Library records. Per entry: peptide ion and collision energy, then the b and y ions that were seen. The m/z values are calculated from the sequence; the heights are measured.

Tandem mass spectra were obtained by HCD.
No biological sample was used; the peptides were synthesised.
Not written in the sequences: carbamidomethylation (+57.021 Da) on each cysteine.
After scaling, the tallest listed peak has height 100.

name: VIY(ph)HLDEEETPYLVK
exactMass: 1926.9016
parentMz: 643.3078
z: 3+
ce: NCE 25
mz_array: [858.382, 619.381, 720.429, 914.924, 540.226, 849.472, 604.747, 475.705, 655.271, 950.402, 310.194, 411.183, 821.359, 1079.444, 213.160, 978.514, 147.113, 246.181, 360.718, 1208.487, 593.248, 359.265, 706.332, 1107.557, 522.329, 841.871, 1222.584, 703.797, 1309.535, 425.239, 785.329]
intensity_array: [100, 74, 45, 39, 36, 33, 32, 24, 19, 19, 17, 17, 16, 16, 15, 15, 13, 9, 9, 9, 7, 6, 6, 6, 4, 4, 4, 3, 3, 2, 2]
annotation: ["y13^2", "y5", "y6", "y14^2", "b8^2", "y7", "b9^2", "b7^2", "b10^2", "b7", "y5^2", "b6^2", "b6", "b8", "b2", "y8", "y1", "y2", "y6^2", "b9", "b4", "y3", "b5", "y9", "y4", "b13^2", "y10", "b11^2", "b10", "y7^2", "b12^2"]

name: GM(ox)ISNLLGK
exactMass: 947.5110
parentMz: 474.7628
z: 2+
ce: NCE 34
mz_array: [205.064, 204.134, 631.377, 744.461, 147.113, 317.218, 430.302, 544.345, 318.148, 802.413]
intensity_array: [100, 93, 77, 74, 70, 61, 19, 17, 10, 2]
annotation: ["b2", "y2", "y6", "y7", "y1", "y3", "y4", "y5", "b3", "b8"]

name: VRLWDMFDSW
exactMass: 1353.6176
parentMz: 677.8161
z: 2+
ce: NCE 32
mz_array: [1063.503, 205.097, 670.367, 292.129, 801.408, 1150.535, 948.476, 555.340, 256.177, 407.156]
intensity_array: [100, 63, 54, 48, 42, 37, 27, 12, 7, 3]
annotation: ["b8", "y1", "b5", "y2", "b6", "b9", "b7", "b4", "b2", "y3"]

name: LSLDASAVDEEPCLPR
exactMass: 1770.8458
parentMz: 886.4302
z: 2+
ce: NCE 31
mz_array: [1015.451, 642.339, 1114.520, 1272.589, 1185.557, 900.424, 272.172, 201.123, 771.382, 1343.626, 1458.653, 429.234, 175.119, 658.341, 385.256, 500.271, 587.304]
intensity_array: [100, 91, 79, 57, 50, 40, 33, 27, 26, 21, 18, 12, 5, 5, 4, 4, 4]
annotation: ["y8", "y5", "y9", "y11", "y10", "y7", "y2", "b2", "y6", "y12", "y13", "b4", "y1", "b7", "y3", "b5", "b6"]

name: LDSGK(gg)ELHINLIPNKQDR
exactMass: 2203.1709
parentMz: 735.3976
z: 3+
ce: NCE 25
mz_array: [757.395, 667.857, 379.201, 988.537, 229.118, 724.399, 611.315, 1046.051, 870.479, 945.021, 615.310, 730.920, 795.442, 1097.606, 175.119, 554.293, 857.436, 1107.579, 916.510, 994.495, 316.150, 435.743, 605.849, 674.378, 983.563, 1210.690, 1334.706, 497.751, 1447.790]
intensity_array: [100, 25, 22, 20, 18, 18, 12, 12, 10, 10, 9, 9, 9, 9, 8, 6, 6, 6, 5, 5, 4, 4, 4, 4, 4, 4, 4, 3, 3]
annotation: ["y6", "b11^2", "y6^2", "y16^2", "b2", "b12^2", "b10^2", "y17^2", "y7", "y15^2", "b5", "y12^2", "y13^2", "y9", "y1", "b9^2", "b7", "b9", "y14^2", "b8", "b3", "y7^2", "y10^2", "y11^2", "y8", "y10", "b11", "b8^2", "b12"]

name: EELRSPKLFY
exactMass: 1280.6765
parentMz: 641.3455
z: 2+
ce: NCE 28
mz_array: [329.150, 550.809, 477.274, 953.541, 840.457, 512.303, 182.081, 615.310, 259.092, 442.234, 576.824, 420.732, 667.381, 754.413, 1023.599, 910.515, 1100.610, 570.329, 712.362, 372.177]
intensity_array: [100, 98, 80, 72, 60, 36, 15, 12, 10, 8, 8, 7, 5, 4, 4, 3, 3, 2, 2, 1]
annotation: ["y2", "b9^2", "b8^2", "b8", "b7", "y8^2", "y1", "b5", "b2", "y3", "y9^2", "b7^2", "y5", "y6", "y8", "y7", "b9", "y4", "b6", "b3"]

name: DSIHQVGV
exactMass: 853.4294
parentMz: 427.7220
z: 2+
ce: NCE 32
mz_array: [581.268, 175.108, 453.209, 118.086, 737.358, 680.336, 203.066, 539.294, 291.138, 274.176, 402.235, 340.672]
intensity_array: [100, 83, 69, 63, 22, 20, 13, 10, 6, 3, 3, 2]
annotation: ["b5", "y2", "b4", "y1", "b7", "b6", "b2", "y5", "b5^2", "y3", "y4", "b6^2"]

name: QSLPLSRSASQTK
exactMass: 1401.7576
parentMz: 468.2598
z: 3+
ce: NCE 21
mz_array: [537.799, 594.341, 432.730, 489.272, 637.857, 463.251, 216.098]
intensity_array: [100, 15, 13, 13, 10, 5, 3]
annotation: ["y10^2", "y11^2", "y8^2", "y9^2", "y12^2", "y4", "b2"]

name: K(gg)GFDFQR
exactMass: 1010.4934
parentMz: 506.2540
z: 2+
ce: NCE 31
mz_array: [769.363, 712.341, 565.273, 450.246, 175.119, 447.235, 303.178, 300.167, 562.262, 709.330, 837.389]
intensity_array: [100, 46, 31, 30, 14, 9, 8, 7, 5, 3, 3]
annotation: ["y6", "y5", "y4", "y3", "y1", "b3", "y2", "b2", "b4", "b5", "b6"]

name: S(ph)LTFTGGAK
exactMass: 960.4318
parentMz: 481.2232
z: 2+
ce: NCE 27
mz_array: [681.357, 433.241, 580.309, 147.113, 332.193, 281.090, 382.137, 218.150, 275.171, 341.182]
intensity_array: [100, 92, 82, 36, 29, 17, 12, 7, 7, 3]
annotation: ["y7", "y5", "y6", "y1", "y4", "b2", "b3", "y2", "y3", "y7^2"]

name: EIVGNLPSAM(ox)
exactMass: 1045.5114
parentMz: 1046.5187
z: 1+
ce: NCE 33
mz_array: [421.175, 237.090, 534.259, 513.267, 626.351, 324.122, 166.053, 243.134, 342.202, 399.224, 804.392]
intensity_array: [100, 16, 11, 9, 9, 8, 6, 5, 2, 1, 1]
annotation: ["y4", "y2", "y5", "b5", "b6", "y3", "y1", "b2", "b3", "b4", "y8"]

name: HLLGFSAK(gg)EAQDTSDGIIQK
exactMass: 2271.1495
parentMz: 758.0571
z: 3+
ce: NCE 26
mz_array: [251.150, 976.495, 1011.511, 1175.590, 861.468, 1104.553, 275.171, 388.255, 760.420, 1068.053, 558.361, 568.324, 648.838, 364.234, 726.393, 954.969, 773.889, 147.113, 484.769, 549.291, 886.416, 655.356, 706.352, 857.905, 852.924, 584.809, 968.531]
intensity_array: [100, 68, 63, 51, 43, 39, 35, 27, 26, 25, 23, 23, 23, 21, 21, 20, 18, 17, 17, 16, 16, 15, 15, 15, 14, 13, 13]
annotation: ["b2", "y9", "y18^2", "y11", "y8", "y10", "y2", "y3", "y7", "y19^2", "y5", "b5", "b11^2", "b3", "b7", "y17^2", "y13^2", "y1", "b8^2", "b9^2", "b16^2", "b6", "b12^2", "b15^2", "y15^2", "b10^2", "b8"]